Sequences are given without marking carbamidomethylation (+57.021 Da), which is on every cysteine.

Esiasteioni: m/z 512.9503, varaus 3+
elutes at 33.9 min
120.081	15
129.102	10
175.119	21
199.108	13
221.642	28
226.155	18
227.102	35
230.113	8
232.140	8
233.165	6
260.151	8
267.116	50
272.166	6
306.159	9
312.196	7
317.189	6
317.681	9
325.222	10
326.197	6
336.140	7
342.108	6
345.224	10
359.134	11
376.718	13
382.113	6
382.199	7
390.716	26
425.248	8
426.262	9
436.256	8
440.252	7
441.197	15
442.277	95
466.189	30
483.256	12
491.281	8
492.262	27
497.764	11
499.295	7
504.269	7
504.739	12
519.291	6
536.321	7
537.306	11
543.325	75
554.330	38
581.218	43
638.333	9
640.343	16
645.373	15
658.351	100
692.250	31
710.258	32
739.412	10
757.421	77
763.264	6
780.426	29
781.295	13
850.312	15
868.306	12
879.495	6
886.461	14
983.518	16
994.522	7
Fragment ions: 175.119 -> y1 +R, 232.140 -> y2 +G, 345.224 -> y3 +L, 442.277 -> y4 +P, 221.642 -> y4++, 543.325 -> y5 +T, 272.166 -> y5++, 658.351 -> y6 +D, 757.421 -> y7 +V, 886.461 -> y8 +E, 983.518 -> y9 +P, 492.262 -> y9++, 226.155 -> b2 +PK, 325.222 -> b3 +V, 554.330 -> b5 +TQ, 326.197 -> b6++ +P, 780.426 -> b7 +E, 390.716 -> b7++, 879.495 -> b8 +V, 440.252 -> b8++, 994.522 -> b9 +D, 497.764 -> b9++, 425.248 -> y4-NH3, 640.343 -> y6-H2O, 739.412 -> y7-H2O, 483.256 -> y9-H2O++, 536.321 -> b5-H2O, 537.306 -> b5-NH3, 317.189 -> b6-H2O++, 317.681 -> b6-NH3++, 382.199 -> b7-NH3++, 199.108 -> internal-TP, 227.102 -> internal-PE, 230.113 -> internal-TQ, 441.197 -> internal-PEVD
Match: PKVTQPEVDTPLGR, 0.99
Modified residues: none | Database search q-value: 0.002 | Termini: one end was not made by the enzyme | Residues whose order the peaks leave open: P1-K2, T4-Q5

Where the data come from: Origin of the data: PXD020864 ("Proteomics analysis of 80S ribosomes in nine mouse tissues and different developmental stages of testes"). Organism(s): Mus musculus. 80S monosomes isolated; proteins extracted in urea buffer, trypsin digested, desalted on tC18 Sep-Pak; nanoLC (Easy-nLC 1200, PepMap C18 trap and 25 cm analytical column) coupled to Orbitrap Fusion Lumos. Sample details: material: liver; time: adult; extract: 80S ribosome (monosome) proteins. The peptides come from proteins digested with trypsin. The mass spectrometer used was Orbitrap Fusion Lumos, with HCD as the fragmentation method.